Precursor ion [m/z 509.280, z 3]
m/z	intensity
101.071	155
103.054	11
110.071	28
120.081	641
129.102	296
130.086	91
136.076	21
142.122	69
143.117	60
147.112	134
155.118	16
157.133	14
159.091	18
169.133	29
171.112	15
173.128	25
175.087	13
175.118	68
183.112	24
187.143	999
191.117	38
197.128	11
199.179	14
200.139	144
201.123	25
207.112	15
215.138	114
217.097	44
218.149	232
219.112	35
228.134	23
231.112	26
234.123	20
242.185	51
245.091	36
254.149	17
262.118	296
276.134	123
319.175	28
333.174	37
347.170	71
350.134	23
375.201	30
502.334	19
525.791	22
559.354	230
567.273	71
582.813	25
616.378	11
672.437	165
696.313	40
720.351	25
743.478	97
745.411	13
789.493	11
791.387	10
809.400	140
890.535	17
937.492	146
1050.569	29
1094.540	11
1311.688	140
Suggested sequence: TIFNIKLESFDAK
Assignment confidence: confident
Competing matches: none found
PTMs: none | Calculated mass: 1524.8188 Da | Bonds covered: 10 of 12 | Measured neutral mass: 1524.818 Da | Residues whose order the peaks leave open: T1-I2, S9-F10
Annotation: 120.081 = Imm-F; 129.102 = y1-H2O; 130.086 = y1-NH3; 147.112 = y1; 187.143 = a2; 197.128 = b2-H2O; 200.139 = y2-H2O; 201.123 = y2-NH3; 215.138 = b2; 218.149 = y2; 228.134 = internal NI; 234.123 = internal FN-CO; 242.185 = internal IK; 262.118 = internal FN; 333.174 = y3; 350.134 = internal SFD; 375.201 = internal IFN; 525.791 = y9++; 567.273 = y5; 582.813 = y10++; 696.313 = y6; 791.387 = y7-H2O; 809.400 = y7; 937.492 = y8; 1050.569 = y9; 1311.688 = y11

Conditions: The sample was prepared from Saccharomycopsis capsularis. Experimental condition: strain: NRRL Y-17639; genotype: wild type; material: cells; medium: YPD agar; time: vegetative growth, 3 days. Protease: trypsin. Note that the instrument was Q Exactive. Fragments with a clear isotope pattern were recalculated as singly charged ions.